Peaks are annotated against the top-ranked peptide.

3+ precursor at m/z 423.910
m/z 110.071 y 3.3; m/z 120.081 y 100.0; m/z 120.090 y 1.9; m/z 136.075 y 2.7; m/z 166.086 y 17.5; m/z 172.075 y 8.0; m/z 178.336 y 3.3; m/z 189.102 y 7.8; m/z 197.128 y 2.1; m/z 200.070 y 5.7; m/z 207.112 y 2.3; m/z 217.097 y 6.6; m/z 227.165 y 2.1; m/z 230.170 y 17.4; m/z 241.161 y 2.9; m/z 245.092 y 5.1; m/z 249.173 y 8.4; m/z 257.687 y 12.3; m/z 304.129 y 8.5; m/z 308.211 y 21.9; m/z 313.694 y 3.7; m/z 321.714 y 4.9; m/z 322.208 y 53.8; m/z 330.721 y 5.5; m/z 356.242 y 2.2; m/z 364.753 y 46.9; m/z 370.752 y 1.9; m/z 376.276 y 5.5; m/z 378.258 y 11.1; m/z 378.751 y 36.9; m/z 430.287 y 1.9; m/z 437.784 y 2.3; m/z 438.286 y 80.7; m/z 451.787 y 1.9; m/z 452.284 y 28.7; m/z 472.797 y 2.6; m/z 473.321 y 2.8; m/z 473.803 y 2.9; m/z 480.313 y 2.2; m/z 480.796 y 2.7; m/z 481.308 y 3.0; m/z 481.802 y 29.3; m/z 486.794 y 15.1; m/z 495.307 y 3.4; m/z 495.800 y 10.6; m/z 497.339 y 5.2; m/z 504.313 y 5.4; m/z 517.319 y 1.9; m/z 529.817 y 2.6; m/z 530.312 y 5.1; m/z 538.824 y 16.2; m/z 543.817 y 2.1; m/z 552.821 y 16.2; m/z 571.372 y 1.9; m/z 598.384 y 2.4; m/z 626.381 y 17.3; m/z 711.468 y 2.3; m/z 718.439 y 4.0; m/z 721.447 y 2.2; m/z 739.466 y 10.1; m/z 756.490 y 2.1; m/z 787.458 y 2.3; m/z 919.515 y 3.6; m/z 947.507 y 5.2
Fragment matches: 166.086 y1 | 257.687 b2++ | 322.208 b3++ | 756.490 b4 | 378.751 b4++ | 452.284 b5++ | 495.800 b6++ | 552.821 b7++ | 497.339 b2-NH3 | 249.173 b2-NH3++ | 626.381 b3-NH3 | 313.694 b3-NH3++ | 739.466 b4-NH3 | 486.794 b6-H2O++ | 543.817 b7-H2O++ | 120.081 imm. F | 230.170 intact tag
Top hit: (tmt)-KREIFSNF [70%]
Observed mass: 1268.708 Da

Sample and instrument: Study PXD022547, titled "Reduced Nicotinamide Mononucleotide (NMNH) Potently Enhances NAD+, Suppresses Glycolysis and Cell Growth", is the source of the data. Taxonomy: Homo sapiens. Sample conditions: material: cultured cells. Digested with trypsin. Recorded with HCD fragmentation (instrument: Orbitrap Fusion Lumos).